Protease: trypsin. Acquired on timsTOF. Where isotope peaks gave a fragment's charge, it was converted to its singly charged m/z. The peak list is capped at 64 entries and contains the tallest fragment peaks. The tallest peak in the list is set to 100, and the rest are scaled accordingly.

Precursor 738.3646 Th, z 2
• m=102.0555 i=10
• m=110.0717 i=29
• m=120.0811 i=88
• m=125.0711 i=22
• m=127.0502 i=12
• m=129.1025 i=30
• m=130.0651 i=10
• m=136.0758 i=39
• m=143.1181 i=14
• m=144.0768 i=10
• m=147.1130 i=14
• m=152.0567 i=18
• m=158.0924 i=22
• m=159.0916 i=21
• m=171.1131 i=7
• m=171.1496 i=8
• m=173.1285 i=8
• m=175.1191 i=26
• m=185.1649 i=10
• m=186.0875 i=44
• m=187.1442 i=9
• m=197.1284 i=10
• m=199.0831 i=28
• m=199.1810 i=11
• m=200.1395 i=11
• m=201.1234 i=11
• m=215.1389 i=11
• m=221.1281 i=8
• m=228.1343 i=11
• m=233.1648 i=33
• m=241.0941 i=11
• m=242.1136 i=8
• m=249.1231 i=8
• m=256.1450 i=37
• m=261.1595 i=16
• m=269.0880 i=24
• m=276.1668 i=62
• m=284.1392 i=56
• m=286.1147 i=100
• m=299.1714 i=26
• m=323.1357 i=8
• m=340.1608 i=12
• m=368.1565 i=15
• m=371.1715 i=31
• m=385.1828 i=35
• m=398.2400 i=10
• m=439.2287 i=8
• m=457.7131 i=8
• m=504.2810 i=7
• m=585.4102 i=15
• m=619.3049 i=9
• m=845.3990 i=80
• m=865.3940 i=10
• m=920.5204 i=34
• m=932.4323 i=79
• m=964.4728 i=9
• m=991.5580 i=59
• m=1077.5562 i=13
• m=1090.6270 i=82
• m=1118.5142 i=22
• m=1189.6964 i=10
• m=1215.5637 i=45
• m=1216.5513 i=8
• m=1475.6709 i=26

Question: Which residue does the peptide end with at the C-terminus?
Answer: The residue is arginine (R).

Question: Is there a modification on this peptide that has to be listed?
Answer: No, there is none to report.

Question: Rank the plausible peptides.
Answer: IFPWSPEDIDTR
Conf.: 0.99

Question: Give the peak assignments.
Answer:
m/z 175.1191: y1
m/z 276.1668: y2
m/z 504.2810: y4
m/z 619.3049: y5
m/z 845.3990: y7
m/z 932.4323: y8
m/z 1118.5142: y9
m/z 1215.5637: y10
m/z 261.1595: b2
m/z 158.0924: y1-NH3
m/z 457.7131: y8-H2O 2+
m/z 233.1648: a2
m/z 371.1715: int(PWS)
m/z 102.0555: Imm-E
m/z 120.0811: Imm-F
m/z 159.0916: Imm-W

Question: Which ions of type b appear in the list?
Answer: b2.